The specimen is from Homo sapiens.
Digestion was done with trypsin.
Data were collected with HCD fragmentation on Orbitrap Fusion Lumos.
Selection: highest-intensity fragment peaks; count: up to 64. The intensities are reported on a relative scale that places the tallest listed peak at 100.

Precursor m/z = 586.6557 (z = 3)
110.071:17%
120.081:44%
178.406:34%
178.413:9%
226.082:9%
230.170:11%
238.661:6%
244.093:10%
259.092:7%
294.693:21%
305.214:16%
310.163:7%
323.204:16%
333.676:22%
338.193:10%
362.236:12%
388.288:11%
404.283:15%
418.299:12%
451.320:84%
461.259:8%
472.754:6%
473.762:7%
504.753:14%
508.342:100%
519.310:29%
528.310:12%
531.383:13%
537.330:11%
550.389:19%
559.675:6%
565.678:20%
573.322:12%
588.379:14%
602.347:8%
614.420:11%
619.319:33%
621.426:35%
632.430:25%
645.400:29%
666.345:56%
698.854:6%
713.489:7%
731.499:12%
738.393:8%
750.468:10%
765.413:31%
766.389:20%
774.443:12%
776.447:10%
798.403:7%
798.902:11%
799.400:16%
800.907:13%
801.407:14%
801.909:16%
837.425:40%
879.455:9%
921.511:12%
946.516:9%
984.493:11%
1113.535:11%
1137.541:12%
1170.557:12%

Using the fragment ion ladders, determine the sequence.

At charge 3+, a precursor m/z of 586.6557 gives a neutral mass of 1756.945 Da.

From a start of water plus a proton (19.018), the y ions read from the C-terminal end:
y1 451.320: +432.302 = K(+304.21)
y2 508.342: +57.022 = G
y3 621.426: +113.084 = L/I
y4 750.468: +129.042 = E
Between the last y ion and the whole peptide (MH+): 1007.48 = a gap, left open

In the b series, reading runs from the N-terminus and begins at a proton (1.007):
b1 404.283: +403.276 = V with the terminal +304.21
b2 519.310: +115.027 = D
b3 666.345: +147.035 = M(+15.99)
b4 765.413: +99.068 = V
b5 879.455: +114.042 = N
b7 1137.541: +258.086 = possibly E + E
MH+ minus water minus the last b ion: 602.40 = a gap, left open

Between the cleavages of b 879.455 and y 750.468, by the precursor mass: 129.04 = E

The peptide comes out as [TMTpro]-VDM[Oxidation]VNEEIGK[TMTpro], calculated mass 1756.953 Da. The ladders do not distinguish L from I.

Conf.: 0.99
Identified fragments: 508.342 -> y2+, 451.320 -> y1+, 666.345 -> b3+, 621.426 -> y3+, 765.413 -> b4+, 519.310 -> b2+, 305.214 -> intact tag, 404.283 -> b1+, 1137.541 -> b7+, 750.468 -> y4+, 879.455 -> b5+, 602.347 -> b3-CH4SO+
Looks chimeric with: [TMTpro]-GPC[Carbamidomethyl]FAFEGHK[TMTpro], charge 3, m/z 586.65; its peaks: 588.379 -> y2+, 619.319 -> b3+, 645.400 -> y3+, 766.389 -> b4+, 774.443 -> y4+, 837.425 -> b5+, 921.511 -> y5+, 984.493 -> b6+, 1113.535 -> b7+, 1170.557 -> b8+